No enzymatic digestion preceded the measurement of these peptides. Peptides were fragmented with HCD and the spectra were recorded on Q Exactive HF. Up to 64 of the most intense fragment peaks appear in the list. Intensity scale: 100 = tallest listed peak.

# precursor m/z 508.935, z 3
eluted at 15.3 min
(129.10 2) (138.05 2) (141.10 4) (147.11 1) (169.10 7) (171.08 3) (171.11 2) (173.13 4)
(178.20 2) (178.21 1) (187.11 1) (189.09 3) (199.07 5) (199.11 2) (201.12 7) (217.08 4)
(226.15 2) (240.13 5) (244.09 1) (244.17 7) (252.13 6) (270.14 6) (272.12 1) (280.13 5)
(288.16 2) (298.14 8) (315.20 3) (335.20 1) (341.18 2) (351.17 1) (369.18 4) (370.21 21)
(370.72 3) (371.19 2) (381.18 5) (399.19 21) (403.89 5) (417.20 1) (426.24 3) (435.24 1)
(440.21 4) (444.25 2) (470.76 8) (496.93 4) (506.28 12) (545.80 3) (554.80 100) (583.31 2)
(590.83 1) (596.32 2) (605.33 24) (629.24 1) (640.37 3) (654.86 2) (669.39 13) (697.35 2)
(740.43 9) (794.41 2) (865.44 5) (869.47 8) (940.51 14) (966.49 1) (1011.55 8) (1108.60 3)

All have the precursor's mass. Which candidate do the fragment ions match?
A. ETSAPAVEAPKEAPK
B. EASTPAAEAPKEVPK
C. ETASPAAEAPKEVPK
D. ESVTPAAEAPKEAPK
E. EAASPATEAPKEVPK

Select D (ESVTPAAEAPKEAPK).

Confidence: very high, 99%
Identified fragments:
129.10,y1-H2O
141.10,int. PA-CO
147.11,y1
169.10,int. PA
171.11,int. TP-CO
173.13,int. VT-CO
187.11,int. SV
189.09,a2
199.07,b2-H2O
199.11,int. TP
201.12,int. VT
217.08,b2
226.15,y2-H2O
240.13,int. PAA
244.17,y2
252.13,int. TPA-H2O
270.14,int. TPA
272.12,int. AAE
288.16,a3
298.14,b3-H2O
315.20,y3
335.20,y6++
341.18,int. TPAA
369.18,int. PAAE
370.72,y7++
399.19,b4-H2O
403.89,y12+++
417.20,b4
426.24,y4-H2O
435.24,y8++
440.21,int. PAAEA
444.25,y4
470.76,y9++
506.28,y10++
545.80,y11-H2O++
554.80,y11++
596.32,y12-H2O++
605.33,y12++
654.86,y13++
669.39,y6
740.43,y7
869.47,y8
940.51,y9
1011.55,y10
1108.60,y11